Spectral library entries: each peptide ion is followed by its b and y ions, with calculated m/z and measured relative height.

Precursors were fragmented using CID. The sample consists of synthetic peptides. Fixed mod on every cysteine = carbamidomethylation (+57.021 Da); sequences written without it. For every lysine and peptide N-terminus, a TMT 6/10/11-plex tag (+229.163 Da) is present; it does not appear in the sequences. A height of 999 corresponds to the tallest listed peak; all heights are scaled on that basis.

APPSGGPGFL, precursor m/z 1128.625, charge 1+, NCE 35
433.245 <10> (y4), 582.345 <20> (b4), 639.366 <20> (b5), 696.388 <40> (b6), 731.372 <40> (y8), 828.425 <999> (y9), 850.462 <10> (b8), 997.530 <90> (b9)

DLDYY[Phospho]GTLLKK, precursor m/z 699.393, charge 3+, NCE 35
345.197 <280> (b1), 367.270 <110> (y2++), 376.276 <360> (y1), 423.812 <230> (y3++), 458.281 <190> (b2), 480.355 <150> (y4++), 530.878 <40> (y5++), 559.389 <100> (y6++),
573.308 <639> (b3), 680.904 <310> (y7++), 733.534 <130> (y2), 736.371 <80> (b4), 762.436 <999> (y8++), 819.949 <310> (y9++), 846.618 <130> (y3), 860.952 <280> (b10++),
876.491 <440> (y10++), 959.702 <20> (y4), 979.401 <40> (b5), 1036.423 <20> (b6), 1117.771 <20> (y6), 1137.470 <30> (b7), 1250.554 <30> (b8), 1363.638 <40> (b9)

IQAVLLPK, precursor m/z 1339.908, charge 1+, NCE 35
471.313 <110> (b2), 473.328 <240> (y2), 542.350 <180> (b3), 586.413 <60> (y3), 641.418 <370> (b4), 699.497 <60> (y4), 754.502 <739> (b5), 798.565 <20> (y5),
867.586 <999> (b6), 869.602 <30> (y6), 964.639 <20> (b7), 997.661 <40> (y7)

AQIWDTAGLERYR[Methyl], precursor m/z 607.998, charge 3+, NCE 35
189.135 <20> (y1), 254.653 <60> (y3++), 301.207 <30> (b1), 352.198 <20> (y2), 375.716 <20> (y5++), 404.227 <20> (y6++), 429.266 <50> (b2), 439.746 <10> (y7++),
490.270 <999> (y8++), 508.299 <30> (y3), 542.350 <130> (b3), 547.783 <10> (y9++), 637.342 <20> (y4), 640.823 <20> (y10++), 697.365 <20> (y11++), 728.429 <40> (b4),
735.899 <90> (b11++), 761.394 <30> (y12++), 807.447 <30> (y6), 817.430 <90> (b12++), 843.456 <390> (b5), 979.532 <10> (y8), 1072.562 <20> (b8), 1314.689 <20> (b10)

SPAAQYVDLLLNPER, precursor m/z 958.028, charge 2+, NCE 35
317.202 <140> (b1), 401.214 <90> (y3), 485.292 <100> (b3), 515.257 <90> (y4), 556.329 <110> (b4), 628.341 <100> (y5), 684.388 <200> (b5), 741.425 <110> (y6),
799.930 <60> (y14++), 847.451 <150> (b6), 854.509 <999> (y7), 946.520 <60> (b7), 969.536 <130> (y8), 1061.547 <719> (b8), 1068.605 <160> (y9), 1174.631 <110> (b9),
1231.668 <220> (y10), 1287.715 <150> (b10), 1359.727 <110> (y11), 1400.799 <100> (b11), 1430.764 <90> (y12), 1501.801 <40> (y13), 1514.842 <140> (b12), 1598.854 <470> (y14),
1740.937 <40> (b14)